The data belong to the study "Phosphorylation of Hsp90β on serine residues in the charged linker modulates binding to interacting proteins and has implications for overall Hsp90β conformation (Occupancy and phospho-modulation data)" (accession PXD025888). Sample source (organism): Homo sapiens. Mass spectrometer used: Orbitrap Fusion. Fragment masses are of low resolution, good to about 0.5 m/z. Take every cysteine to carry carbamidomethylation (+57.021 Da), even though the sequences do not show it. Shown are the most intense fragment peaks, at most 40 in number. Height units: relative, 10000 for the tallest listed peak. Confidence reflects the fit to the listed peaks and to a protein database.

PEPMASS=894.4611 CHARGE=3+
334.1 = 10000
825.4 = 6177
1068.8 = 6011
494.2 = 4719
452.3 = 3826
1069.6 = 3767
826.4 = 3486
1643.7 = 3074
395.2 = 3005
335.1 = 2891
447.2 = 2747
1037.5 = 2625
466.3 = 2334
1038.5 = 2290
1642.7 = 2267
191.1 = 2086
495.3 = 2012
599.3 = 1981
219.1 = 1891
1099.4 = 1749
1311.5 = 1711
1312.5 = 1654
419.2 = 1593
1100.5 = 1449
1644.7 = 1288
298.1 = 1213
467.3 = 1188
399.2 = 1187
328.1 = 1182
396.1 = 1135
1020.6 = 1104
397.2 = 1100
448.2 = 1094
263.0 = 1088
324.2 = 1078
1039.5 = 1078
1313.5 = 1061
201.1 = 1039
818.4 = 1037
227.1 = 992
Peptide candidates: unknown